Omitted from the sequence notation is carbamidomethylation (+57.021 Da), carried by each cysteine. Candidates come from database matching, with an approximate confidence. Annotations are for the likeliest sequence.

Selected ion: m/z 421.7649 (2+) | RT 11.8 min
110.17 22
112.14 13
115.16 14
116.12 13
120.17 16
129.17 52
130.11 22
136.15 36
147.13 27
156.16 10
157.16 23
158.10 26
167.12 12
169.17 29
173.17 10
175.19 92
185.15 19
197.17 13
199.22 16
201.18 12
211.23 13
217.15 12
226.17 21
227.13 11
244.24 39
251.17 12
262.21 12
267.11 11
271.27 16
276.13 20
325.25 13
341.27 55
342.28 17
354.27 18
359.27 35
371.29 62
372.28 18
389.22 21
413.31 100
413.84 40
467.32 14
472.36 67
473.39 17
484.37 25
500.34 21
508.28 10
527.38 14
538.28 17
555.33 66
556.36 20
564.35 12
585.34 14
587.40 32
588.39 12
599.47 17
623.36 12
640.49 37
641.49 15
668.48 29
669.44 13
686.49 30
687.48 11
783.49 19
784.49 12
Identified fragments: {"175.19": "y1", "359.27": "y3", "472.36": "y4", "587.40": "y5", "686.49": "y6", "371.29": "b3", "484.37": "b4", "555.33": "b5", "668.48": "b6", "157.16": "y1-H2O", "271.27": "y2-NH3", "341.27": "y3-H2O", "354.27": "b3-NH3", "467.32": "b4-NH3", "129.17": "a1", "372.28": "b3 isotope", "473.39": "y4 isotope", "556.36": "b5 isotope", "588.39": "y5 isotope", "687.48": "y6 isotope"}
Proposed peptides:
1. RVDLALR [high]
Modifications: none
Molecular formula: C36H67N13O10
Calculated mass: 841.5134 Da
Protein: Small ribosomal subunit protein uS7 (rps7, A9A467)
Residues: 141-147
Protein's organism: Nitrosopumilus maritimus

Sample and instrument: The analysed material came from Nitrosopumilus maritimus SCM1. Sample details: strain: SCM1; material: whole cells; medium: trace metal clean medium with 1 mM ammonia. Proteins were cut into peptides with trypsin. The data come from Orbitrap Fusion. Low-resolution MS/MS; allow 0.5 m/z on fragment masses.